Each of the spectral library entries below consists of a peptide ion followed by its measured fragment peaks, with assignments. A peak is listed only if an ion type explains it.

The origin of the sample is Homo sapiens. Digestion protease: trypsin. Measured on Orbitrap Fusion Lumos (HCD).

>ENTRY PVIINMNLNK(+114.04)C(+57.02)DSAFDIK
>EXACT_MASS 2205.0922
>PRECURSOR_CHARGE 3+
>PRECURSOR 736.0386
mz | height | annotation
1424.683 | 18.8 | y(11)+
1312.604 | 30.1 | y(10)+ M+1
1311.607 | 23.6 | y(10)+
1197.557 | 33.2 | y(9)+
1005.993 | 34.7 | y(16)++ M+1
1005.490 | 20.9 | y(16)++
955.417 | 79.0 | y(8)+
892.413 | 29.3 | y(14)++
883.413 | 16.2 | y(14)-H2O++
795.387 | 35.6 | y(7)+
782.422 | 19.6 | b(7)+
680.361 | 25.7 | y(6)+
473.215 | 16.7 | internal-INMN
375.221 | 18.1 | y(3)+
341.217 | 15.3 | internal-IIN
310.213 | 54.4 | b(3)+
260.197 | 75.7 | y(2)+
246.091 | 19.2 | internal-NM
228.136 | 12.2 | internal-IN
227.177 | 12.4 | internal-II
199.182 | 14.5 | internal-II-CO
197.128 | 100.0 | b(2)+
169.133 | 93.0 | a(2)+
$$$$
P(correct): 99%

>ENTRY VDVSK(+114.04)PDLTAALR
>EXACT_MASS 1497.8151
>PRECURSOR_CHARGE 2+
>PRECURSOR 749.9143
mz | height | annotation
1185.648 | 11.4 | y(10)+
1098.634 | 4.7 | y(9)+
856.487 | 100.0 | y(8)+
644.403 | 6.4 | y(6)+
643.343 | 8.0 | b(5)+
642.862 | 3.6 | y(11)++
625.329 | 4.4 | b(5)-H2O+
593.332 | 3.9 | y(10)++
549.818 | 6.9 | y(9)++
531.325 | 2.9 | y(5)+
429.243 | 4.4 | internal-VSK(+114.04)
411.234 | 3.1 | internal-VSK(+114.04)-H2O
401.201 | 3.1 | b(4)+
330.176 | 4.5 | internal-SK(+114.04)
314.172 | 3.6 | b(3)+
215.102 | 4.7 | b(2)+
$$$$
P(correct): 99%

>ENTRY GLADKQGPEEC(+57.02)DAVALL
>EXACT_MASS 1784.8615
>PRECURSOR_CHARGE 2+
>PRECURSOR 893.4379
mz | height | annotation
1470.655 | 76.2 | b(14)+
1371.601 | 68.2 | b(13)+
1301.586 | 31.3 | y(12)+
736.329 | 50.6 | b(14)++ M+1
735.834 | 32.5 | b(14)++
726.826 | 42.6 | b(14)-H2O++
686.296 | 100.0 | b(13)++
677.786 | 46.6 | b(13)-NH3++
677.291 | 36.5 | b(13)-H2O++
670.351 | 32.5 | b(7)+
650.779 | 46.2 | b(12)++
613.333 | 38.8 | b(6)+
443.229 | 28.5 | internal-ADKQ
347.101 | 34.4 | internal-C(+57.02)DA
245.186 | 27.4 | y(2)+
171.112 | 36.0 | b(2)+
$$$$
P(correct): 99%

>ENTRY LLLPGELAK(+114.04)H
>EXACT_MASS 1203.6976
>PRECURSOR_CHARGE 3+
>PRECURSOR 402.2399
mz | height | annotation
865.460 | 12.2 | y(7)+
768.400 | 36.1 | y(6)+
711.384 | 20.5 | y(5)+
582.333 | 11.1 | y(4)+
469.254 | 19.2 | y(3)+
433.230 | 52.2 | y(7)++
427.269 | 13.2 | internal-LAK(+114.04)
398.214 | 20.4 | y(2)+
397.207 | 15.0 | internal-LPGE
284.124 | 37.3 | internal-PGE
227.175 | 63.4 | b(2)+
211.144 | 6.7 | internal-LP
199.180 | 100.0 | a(2)+
183.148 | 7.1 | internal-LP-CO
156.076 | 58.1 | y(1)+
155.081 | 20.8 | internal-PG
127.086 | 7.6 | internal-PG-CO
110.071 | 14.9 | immonium H
$$$$
P(correct): 99%